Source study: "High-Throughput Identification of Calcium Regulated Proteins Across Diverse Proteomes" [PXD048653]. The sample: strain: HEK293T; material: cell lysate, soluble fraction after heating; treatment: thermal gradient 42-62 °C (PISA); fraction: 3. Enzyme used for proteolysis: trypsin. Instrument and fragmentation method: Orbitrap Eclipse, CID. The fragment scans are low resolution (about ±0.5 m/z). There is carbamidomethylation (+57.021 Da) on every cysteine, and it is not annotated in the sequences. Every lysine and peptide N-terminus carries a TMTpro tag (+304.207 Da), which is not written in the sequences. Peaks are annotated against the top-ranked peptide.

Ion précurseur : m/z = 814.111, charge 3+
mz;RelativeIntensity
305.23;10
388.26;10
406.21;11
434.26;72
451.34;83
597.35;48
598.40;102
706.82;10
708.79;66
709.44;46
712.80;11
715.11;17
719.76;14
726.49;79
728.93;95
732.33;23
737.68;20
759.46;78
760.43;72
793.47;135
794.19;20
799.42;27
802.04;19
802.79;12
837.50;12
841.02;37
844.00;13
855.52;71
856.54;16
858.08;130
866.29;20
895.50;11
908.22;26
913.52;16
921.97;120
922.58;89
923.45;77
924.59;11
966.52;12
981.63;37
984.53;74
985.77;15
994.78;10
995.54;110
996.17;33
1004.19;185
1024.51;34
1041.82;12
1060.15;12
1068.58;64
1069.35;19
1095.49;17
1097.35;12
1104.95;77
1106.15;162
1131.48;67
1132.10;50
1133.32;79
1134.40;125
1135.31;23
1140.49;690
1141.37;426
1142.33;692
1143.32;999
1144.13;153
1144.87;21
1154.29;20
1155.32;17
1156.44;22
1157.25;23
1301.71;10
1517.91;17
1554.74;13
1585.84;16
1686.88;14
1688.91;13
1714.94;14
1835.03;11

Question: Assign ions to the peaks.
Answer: y(1) (451.34), b(2) (597.35), y(2) (598.40), y(6)^2 (708.79), y(3) (726.49), b(6)^2 (728.93), a(3) (732.33), y(7)^2 (759.46), b(3) (760.43), b(7)^2 (793.47), y(8)^2 (841.02), y(4) (855.52), y(4) 13C (856.54), b(8)^2 (858.08), b(9)^2 (921.97), y(5) (984.53), b(10)^2 (995.54), y(10)^2 (1004.19), b(5) (1024.51), y(7) (1517.91), b(7) (1585.84), b(8) (1714.94)

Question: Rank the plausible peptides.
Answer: EYYYTKEEQFK
Probability correct: 99%